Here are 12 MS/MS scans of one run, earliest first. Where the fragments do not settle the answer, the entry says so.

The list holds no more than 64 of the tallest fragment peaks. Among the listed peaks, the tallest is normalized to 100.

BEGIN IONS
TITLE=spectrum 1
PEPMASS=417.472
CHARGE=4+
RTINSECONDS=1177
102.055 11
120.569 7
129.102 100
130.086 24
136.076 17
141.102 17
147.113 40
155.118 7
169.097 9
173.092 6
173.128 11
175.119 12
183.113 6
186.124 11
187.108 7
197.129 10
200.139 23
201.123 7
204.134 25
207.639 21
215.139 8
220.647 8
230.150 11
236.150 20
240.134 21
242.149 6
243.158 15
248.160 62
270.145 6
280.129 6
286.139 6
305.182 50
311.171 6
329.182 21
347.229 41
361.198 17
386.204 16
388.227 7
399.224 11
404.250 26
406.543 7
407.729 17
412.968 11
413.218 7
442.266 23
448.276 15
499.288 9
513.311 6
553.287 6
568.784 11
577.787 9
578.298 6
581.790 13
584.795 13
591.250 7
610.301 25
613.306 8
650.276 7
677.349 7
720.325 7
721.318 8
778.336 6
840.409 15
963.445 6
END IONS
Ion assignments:
147.11 y1
248.16 y2
347.23 y3
448.28 y4
677.35 y6
840.41 y7
577.79 y9²⁺
613.31 y10²⁺
200.14 b2
329.18 b3
442.27 b4
610.30 b10²⁺
129.10 y1-H2O
130.09 y1-NH3
230.15 y2-H2O
568.78 y9-H2O²⁺
183.11 b2-NH3
311.17 b3-H2O
412.97 precursor-H2O⁴⁺
413.22 precursor-NH3⁴⁺
386.20 int. AEK(cam)
499.29 int. IAEK(cam)
102.06 imm(E)
136.08 imm(Y)
Sequence: AKEIAEK(cam)YNDTVTK
Posterior probability: 55%
Other contenders: AKEIAE(cam)KYNDTVTK, 20%
Positional isomers that this scan does not fully resolve.
Measured neutral mass: 1665.859 Da

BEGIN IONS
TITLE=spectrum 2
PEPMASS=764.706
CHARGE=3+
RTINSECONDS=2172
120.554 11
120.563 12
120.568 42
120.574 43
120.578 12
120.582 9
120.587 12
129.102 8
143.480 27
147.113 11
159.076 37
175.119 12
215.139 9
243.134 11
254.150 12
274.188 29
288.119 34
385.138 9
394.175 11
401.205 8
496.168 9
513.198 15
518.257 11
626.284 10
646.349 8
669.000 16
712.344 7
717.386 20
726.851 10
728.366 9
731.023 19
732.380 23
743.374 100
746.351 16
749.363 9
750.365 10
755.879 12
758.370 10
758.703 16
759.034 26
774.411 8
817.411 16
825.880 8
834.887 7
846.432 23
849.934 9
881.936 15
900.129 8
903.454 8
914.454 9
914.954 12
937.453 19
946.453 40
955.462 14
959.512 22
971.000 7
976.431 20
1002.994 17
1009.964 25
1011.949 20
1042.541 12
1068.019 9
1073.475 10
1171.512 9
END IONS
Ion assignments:
175.12 y1
274.19 y2
518.26 y4
646.35 y5
717.39 y6
846.43 y7
959.51 y8
817.41 y13²⁺
881.94 y14²⁺
946.45 y15²⁺
1002.99 y16²⁺
669.00 y16³⁺
731.02 y18³⁺
159.08 b2
288.12 b3
401.21 b4
1073.48 b9
1009.96 b17²⁺
849.93 y14-CH4SO²⁺
914.45 y15-CH4SO²⁺
937.45 y15-H2O²⁺
971.00 y16-CH4SO²⁺
743.37 precursor-CH4SO³⁺
758.70 precursor-H2O³⁺
759.03 precursor-NH3³⁺
914.95 y15-CH4SO²⁺ isotope
Sequence: TGELEENK(cam)DIM(ox)LEAKDEVR
Posterior probability: 50%
Other contenders: TGELEENKD(cam)IM(ox)LEAKDEVR, 20%
Positional isomers that this scan does not fully resolve.
Measured neutral mass: 2291.096 Da

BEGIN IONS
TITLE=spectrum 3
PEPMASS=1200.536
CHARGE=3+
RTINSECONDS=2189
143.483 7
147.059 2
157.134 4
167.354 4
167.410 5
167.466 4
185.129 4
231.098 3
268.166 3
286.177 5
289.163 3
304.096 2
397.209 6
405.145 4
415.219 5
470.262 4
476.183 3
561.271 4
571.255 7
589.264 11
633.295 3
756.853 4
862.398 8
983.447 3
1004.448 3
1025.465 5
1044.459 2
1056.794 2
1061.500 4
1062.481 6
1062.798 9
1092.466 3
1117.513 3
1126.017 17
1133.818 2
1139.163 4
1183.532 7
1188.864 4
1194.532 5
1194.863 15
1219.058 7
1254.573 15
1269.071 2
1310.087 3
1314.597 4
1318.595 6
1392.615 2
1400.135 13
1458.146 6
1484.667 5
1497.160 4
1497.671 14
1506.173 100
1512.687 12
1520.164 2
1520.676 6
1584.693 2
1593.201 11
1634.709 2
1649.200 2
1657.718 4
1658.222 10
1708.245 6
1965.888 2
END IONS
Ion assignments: nothing assigned
Sequence: none found
Measured neutral mass: 3598.586 Da

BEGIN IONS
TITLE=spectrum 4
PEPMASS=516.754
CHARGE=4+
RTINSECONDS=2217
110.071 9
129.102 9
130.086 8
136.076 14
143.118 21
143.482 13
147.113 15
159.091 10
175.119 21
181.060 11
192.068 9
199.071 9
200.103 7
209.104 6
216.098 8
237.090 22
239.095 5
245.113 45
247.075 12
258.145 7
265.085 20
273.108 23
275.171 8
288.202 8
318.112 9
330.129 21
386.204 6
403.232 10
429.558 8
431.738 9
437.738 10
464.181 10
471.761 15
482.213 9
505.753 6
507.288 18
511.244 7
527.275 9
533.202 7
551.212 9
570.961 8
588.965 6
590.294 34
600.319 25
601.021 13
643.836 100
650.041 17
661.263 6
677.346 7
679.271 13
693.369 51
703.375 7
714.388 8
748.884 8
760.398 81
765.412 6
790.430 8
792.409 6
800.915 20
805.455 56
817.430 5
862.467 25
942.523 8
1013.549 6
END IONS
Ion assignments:
175.12 y1
805.46 y6
403.23 y6²⁺
942.52 y7
471.76 y7²⁺
1013.55 y8
600.32 y9²⁺
643.84 y10²⁺
429.56 y10³⁺
693.37 y11²⁺
800.92 y13²⁺
265.09 b2
464.18 b4
551.21 b5
679.27 b6
748.88 y12-NH3²⁺
792.41 y13-NH3²⁺
247.08 b2-H2O
318.11 b3-H2O
533.20 b5-H2O
661.26 b6-H2O
237.09 a2
200.10 int. AQ
209.10 int. AH
216.10 int. QS
482.21 int. SWAH
110.07 imm(H)
136.08 imm(Y)
159.09 imm(W)
Sequence: M(diox)TAQSQVSWAHPEYIKR
Posterior probability: 90%
Modifications: dioxidation on M1
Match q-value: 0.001
Measured neutral mass: 2062.987 Da

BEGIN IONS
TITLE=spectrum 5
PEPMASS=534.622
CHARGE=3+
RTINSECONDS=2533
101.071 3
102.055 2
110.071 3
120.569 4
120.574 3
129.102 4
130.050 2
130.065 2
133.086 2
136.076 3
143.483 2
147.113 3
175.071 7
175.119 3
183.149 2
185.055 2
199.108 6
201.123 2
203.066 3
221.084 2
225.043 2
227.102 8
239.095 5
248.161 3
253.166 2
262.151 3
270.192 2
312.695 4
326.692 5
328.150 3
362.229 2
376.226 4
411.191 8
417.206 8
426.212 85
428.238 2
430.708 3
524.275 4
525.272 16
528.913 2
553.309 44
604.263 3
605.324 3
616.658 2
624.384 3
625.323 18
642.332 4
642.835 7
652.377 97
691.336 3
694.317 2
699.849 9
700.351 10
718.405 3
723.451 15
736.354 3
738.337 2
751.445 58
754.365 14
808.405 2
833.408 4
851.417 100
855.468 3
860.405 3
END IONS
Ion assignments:
147.11 y1
248.16 y2
411.19 y3
524.28 y4
625.32 y5
754.37 y6
851.42 y7
426.21 y7²⁺
270.19 b2
553.31 b5
652.38 b6
326.69 b6²⁺
751.45 b7
376.23 b7²⁺
129.10 y1-H2O
736.35 y6-H2O
833.41 y7-H2O
417.21 y7-H2O²⁺
253.17 b2-NH3
175.12 b3-H2O²⁺
624.38 a6
723.45 a7
199.11 int. PE-CO
227.10 int. PE
328.15 int. PET
604.26 int. PETIM(diox)
102.06 imm(E)
Sequence: IRPADVVPETIM(diox)TK
Posterior probability: 90%
Modifications: dioxidation on M12
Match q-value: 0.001
Measured neutral mass: 1600.844 Da

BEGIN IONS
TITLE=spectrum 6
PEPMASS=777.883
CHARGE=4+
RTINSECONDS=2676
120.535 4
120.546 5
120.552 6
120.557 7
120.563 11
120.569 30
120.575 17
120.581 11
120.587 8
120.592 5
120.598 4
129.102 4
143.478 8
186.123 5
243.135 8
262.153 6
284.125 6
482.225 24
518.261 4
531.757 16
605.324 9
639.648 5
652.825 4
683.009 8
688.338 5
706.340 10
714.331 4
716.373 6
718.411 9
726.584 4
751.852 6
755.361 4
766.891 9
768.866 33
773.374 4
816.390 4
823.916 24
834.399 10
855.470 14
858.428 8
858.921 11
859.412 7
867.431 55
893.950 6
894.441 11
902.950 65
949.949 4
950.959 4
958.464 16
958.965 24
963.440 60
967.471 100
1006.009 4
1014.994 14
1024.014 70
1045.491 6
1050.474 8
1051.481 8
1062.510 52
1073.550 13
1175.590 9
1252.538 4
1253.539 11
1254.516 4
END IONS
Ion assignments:
716.37 y12²⁺
766.89 y13²⁺
823.92 y14²⁺
867.43 y15²⁺
902.95 y16²⁺
967.47 y17²⁺
1024.01 y18²⁺
683.01 y18³⁺
1073.55 y19²⁺
706.34 b5
834.40 b6
963.44 b7
482.23 b7²⁺
1062.51 b8
531.76 b8²⁺
1175.59 b9
652.83 b10²⁺
688.34 b11²⁺
129.10 y1-H2O
858.43 y15-H2O²⁺
858.92 y15-NH3²⁺
893.95 y16-H2O²⁺
958.46 y17-H2O²⁺
816.39 b6-H2O
1045.49 b8-NH3
243.14 int. EL
958.97 y17-H2O²⁺ isotope
Sequence: K(cam)YELDQEVIEASNTQEVTYRHQATAK
Posterior probability: 35%
Measured neutral mass: 3107.503 Da

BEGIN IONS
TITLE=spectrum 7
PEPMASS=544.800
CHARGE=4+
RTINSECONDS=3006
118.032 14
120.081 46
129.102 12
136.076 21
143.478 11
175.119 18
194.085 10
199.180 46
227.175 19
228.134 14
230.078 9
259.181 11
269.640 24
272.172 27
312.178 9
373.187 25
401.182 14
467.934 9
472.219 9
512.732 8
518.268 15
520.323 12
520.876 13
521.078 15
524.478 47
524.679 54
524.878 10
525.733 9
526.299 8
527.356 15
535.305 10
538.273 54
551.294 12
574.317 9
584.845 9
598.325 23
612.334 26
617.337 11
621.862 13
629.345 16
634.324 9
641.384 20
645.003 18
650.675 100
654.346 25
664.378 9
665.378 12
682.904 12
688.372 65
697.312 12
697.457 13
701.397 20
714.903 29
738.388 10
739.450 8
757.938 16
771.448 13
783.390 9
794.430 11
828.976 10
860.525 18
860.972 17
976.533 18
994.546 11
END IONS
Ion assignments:
175.12 y1
520.32 y9²⁺
584.85 y10²⁺
641.38 y11²⁺
860.97 y14²⁺
574.32 y14³⁺
612.33 y15³⁺
650.68 y16³⁺
688.37 y17³⁺
227.18 b2
199.18 a2
136.08 imm(Y)
Sequence: ILDNYLM(diox)LEVKDRPVIGR
Posterior probability: 85%
Modifications: dioxidation on M7
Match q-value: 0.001
Measured neutral mass: 2175.171 Da

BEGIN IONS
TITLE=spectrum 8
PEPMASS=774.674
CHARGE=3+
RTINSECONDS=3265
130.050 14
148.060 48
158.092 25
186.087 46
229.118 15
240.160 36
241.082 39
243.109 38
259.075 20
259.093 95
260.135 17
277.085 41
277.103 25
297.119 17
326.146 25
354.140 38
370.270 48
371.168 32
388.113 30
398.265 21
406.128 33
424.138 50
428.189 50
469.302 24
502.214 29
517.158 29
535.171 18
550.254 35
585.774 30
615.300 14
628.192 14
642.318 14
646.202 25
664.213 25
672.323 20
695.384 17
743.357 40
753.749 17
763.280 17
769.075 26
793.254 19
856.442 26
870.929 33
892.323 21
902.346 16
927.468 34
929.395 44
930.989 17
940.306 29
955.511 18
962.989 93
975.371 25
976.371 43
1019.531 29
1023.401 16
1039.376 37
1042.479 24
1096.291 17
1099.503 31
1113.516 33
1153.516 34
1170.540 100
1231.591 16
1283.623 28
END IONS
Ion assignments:
148.06 y1
277.10 y2
424.14 y3
940.31 y7
1039.38 y8
186.09 b3
243.11 b4
371.17 b5
929.40 b10
1042.48 b11
1099.50 b12
1170.54 b13
1283.62 b14
130.05 y1-H2O
259.09 y2-H2O
406.13 y3-H2O
535.17 y4-H2O
664.21 y5-H2O
793.25 y6-H2O
354.14 b5-NH3
1153.52 b13-NH3
158.09 a3
229.12 int. VE
259.08 int. EM(ox)-H2O
277.09 int. EM(ox)
672.32 int. PTTSD(cam)L
Sequence: GAGGQPTTSD(cam)LGAIVEEEEM(ox)EE
Posterior probability: 20%
Other contenders: (cam)-GAGGQPTTSDLGAIVEEEEM(ox)EE, 5%
Positional isomers that this scan does not fully resolve.
Measured neutral mass: 2321.000 Da

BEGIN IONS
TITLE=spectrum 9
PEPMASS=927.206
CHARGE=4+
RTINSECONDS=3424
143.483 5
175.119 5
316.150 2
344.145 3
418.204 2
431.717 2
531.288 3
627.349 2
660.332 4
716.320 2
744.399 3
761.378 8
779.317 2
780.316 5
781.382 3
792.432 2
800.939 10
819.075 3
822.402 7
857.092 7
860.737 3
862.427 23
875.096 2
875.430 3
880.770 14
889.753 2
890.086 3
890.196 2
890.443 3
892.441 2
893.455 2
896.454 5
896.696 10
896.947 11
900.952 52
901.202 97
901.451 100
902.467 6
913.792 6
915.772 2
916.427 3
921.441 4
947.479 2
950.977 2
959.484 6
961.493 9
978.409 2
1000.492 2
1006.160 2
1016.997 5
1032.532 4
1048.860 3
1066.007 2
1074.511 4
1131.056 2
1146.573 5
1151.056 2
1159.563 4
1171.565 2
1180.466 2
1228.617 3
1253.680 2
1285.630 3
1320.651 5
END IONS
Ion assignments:
175.12 y1
418.20 y3
531.29 y4
660.33 y5
761.38 y6
862.43 y7
431.72 y7²⁺
961.49 y8
1032.53 y9
1146.57 y10
344.15 b3
1159.56 b20²⁺
915.77 b24³⁺
1151.06 b20-NH3²⁺
316.15 a3
Sequence: VDELK(cam)GTLQTMMAENIRDNTELNAVTTELQDR
Posterior probability: 15%
Other contenders: VDELKGTLQTMMAENIRD(cam)NTELNAVTTELQDR, 5%; VDELKGTLQTMMAE(cam)NIRDNTELNAVTTELQDR, 5%
Positional isomers that this scan does not fully resolve.
Measured neutral mass: 3704.795 Da

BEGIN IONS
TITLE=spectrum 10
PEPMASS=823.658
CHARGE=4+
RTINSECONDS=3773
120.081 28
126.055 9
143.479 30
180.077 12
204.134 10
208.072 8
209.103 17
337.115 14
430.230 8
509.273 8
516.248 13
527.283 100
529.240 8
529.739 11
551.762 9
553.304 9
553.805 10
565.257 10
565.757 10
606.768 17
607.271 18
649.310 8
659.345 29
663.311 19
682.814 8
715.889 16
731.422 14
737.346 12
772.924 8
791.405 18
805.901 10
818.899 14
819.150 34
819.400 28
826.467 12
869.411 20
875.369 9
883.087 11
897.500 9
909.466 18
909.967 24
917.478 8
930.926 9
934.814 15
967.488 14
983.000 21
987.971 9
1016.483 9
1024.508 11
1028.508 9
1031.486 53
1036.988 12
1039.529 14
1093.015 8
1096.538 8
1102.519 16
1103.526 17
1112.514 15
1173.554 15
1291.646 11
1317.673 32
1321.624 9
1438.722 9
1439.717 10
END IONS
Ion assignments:
204.13 y2
430.23 y4
527.28 y5
826.47 y8
897.50 y9
553.30 y11²⁺
1317.67 y13
659.35 y13²⁺
715.89 y14²⁺
909.47 y17²⁺
983.00 y18²⁺
1028.51 y28³⁺
805.90 y29⁴⁺
209.10 b2
987.97 b17²⁺
509.27 y5-H2O
819.15 precursor-H2O⁴⁺
819.40 precursor-NH3⁴⁺
120.08 imm(F)
553.81 y11²⁺ isotope
909.97 y17²⁺ isotope
Sequence: AHESVN(deam)KDFGQIFNC(cam)LLPDAHASLVPPEGK
Posterior probability: 50%
Other contenders: AHESVNKDFGQ(deam)IFNC(cam)LLPDAHASLVPPEGK, 30%
Positional isomers that this scan does not fully resolve.
Measured neutral mass: 3290.603 Da

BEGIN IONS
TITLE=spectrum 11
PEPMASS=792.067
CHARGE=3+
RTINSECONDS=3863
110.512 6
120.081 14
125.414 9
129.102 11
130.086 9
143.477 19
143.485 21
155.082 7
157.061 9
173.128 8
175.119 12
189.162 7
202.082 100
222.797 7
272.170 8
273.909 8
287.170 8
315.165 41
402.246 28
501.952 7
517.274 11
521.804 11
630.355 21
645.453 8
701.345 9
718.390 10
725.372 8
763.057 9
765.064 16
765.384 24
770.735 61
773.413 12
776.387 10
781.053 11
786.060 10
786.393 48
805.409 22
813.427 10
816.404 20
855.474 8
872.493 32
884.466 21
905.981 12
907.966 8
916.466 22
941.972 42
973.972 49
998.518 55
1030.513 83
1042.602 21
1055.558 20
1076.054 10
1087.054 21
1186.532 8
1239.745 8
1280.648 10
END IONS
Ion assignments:
175.12 y1
402.25 y3
517.27 y4
630.36 y5
872.49 y7
1042.60 y9
521.80 y9²⁺
805.41 y13²⁺
973.97 y16²⁺
1030.51 y17²⁺
1087.05 y18²⁺
763.06 y19³⁺
202.08 b2
315.17 b3
765.38 b7
855.47 y7-NH3
773.41 y13-CH4SO²⁺
941.97 y16-CH4SO²⁺
998.52 y17-CH4SO²⁺
287.17 a3
770.74 precursor-CH4SO³⁺
786.06 precursor-H2O³⁺
786.39 precursor-NH3³⁺
120.08 imm(F)
Sequence: SNILDSIC(cam)FIM(ox)GINKLDNIR, carrying a sodium ion in place of a proton (+21.982 Da) at an undetermined site
Posterior probability: 90%
Measured neutral mass: 2373.179 Da

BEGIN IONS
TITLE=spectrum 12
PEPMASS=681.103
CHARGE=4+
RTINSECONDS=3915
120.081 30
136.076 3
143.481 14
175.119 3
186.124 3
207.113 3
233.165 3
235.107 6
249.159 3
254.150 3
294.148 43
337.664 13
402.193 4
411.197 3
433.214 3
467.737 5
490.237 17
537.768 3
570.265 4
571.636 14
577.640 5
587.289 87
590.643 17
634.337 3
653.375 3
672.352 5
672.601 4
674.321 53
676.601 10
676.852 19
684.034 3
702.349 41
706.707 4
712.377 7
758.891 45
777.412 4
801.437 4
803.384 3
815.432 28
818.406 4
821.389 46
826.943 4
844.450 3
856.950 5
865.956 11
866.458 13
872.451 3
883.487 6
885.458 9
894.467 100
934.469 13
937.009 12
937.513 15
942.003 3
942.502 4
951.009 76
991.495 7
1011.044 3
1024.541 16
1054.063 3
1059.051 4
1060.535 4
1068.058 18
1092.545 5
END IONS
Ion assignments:
175.12 y1
433.21 y4
490.24 y5
587.29 y6
294.15 y6²⁺
674.32 y7
337.66 y7²⁺
821.39 y8
411.20 y8²⁺
934.47 y9
467.74 y9²⁺
991.50 y10
1092.55 y11
537.77 b8²⁺
702.35 b11²⁺
758.89 b12²⁺
815.43 b13²⁺
865.96 b14²⁺
577.64 b14³⁺
894.47 b15²⁺
951.01 b16²⁺
634.34 b16³⁺
1024.54 b17²⁺
1068.06 b18²⁺
712.38 b18³⁺
570.27 y6-NH3
803.38 y8-H2O
402.19 y8-H2O²⁺
856.95 b14-H2O²⁺
885.46 b15-H2O²⁺
942.00 b16-H2O²⁺
942.50 b16-NH3²⁺
1059.05 b18-H2O²⁺
676.60 precursor-H2O⁴⁺
676.85 precursor-NH3⁴⁺
207.11 int. FS-CO
235.11 int. FS
120.08 imm(F)
136.08 imm(Y)
866.46 b14²⁺ isotope
Sequence: YRVEPE(cam)RSITDILTGLFSPGSGNR
Posterior probability: 50%
Other contenders: YRVEPERSITD(cam)ILTGLFSPGSGNR, 5%
Positional isomers that this scan does not fully resolve.
Measured neutral mass: 2720.383 Da

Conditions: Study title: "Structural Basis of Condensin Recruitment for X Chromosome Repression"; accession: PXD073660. The material is from Caenorhabditis elegans. Digestion was done with trypsin. The peptides were measured on Orbitrap Ascend.